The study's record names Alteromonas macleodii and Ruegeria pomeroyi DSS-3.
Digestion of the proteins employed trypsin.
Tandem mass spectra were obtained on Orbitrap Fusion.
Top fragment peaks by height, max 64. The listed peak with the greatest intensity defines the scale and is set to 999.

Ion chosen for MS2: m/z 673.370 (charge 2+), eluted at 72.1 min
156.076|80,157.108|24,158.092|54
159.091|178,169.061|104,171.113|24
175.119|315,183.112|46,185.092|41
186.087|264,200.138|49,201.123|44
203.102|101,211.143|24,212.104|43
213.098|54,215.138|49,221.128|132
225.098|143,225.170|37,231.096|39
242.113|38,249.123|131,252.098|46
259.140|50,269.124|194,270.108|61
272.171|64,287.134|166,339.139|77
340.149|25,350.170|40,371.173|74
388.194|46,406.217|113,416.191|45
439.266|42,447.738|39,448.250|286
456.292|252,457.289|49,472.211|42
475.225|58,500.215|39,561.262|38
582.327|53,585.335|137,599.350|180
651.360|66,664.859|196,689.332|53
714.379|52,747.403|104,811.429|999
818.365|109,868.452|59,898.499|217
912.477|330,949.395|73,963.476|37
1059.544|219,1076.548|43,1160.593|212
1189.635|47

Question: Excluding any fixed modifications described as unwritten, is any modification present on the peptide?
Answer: Negative.

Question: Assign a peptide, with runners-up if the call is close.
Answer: RLITDIADTATR 90%

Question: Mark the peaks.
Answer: 175.12 = y1 | 448.25 = y4 | 747.40 = y7 | 963.48 = y9 | 1076.55 = y10 | 1189.64 = y11 | 599.35 = b5 | 898.50 = b8 | 157.11 = y1-H2O | 158.09 = y1-NH3 | 259.14 = y2-NH3 | 1059.54 = y10-NH3 | 582.33 = b5-NH3 | 664.86 = p-NH3^2+

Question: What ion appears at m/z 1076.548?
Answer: The peak at m/z 1076.548 is assigned to y10, which represents the last 10 residues (ITDIADTATR), charge 1+.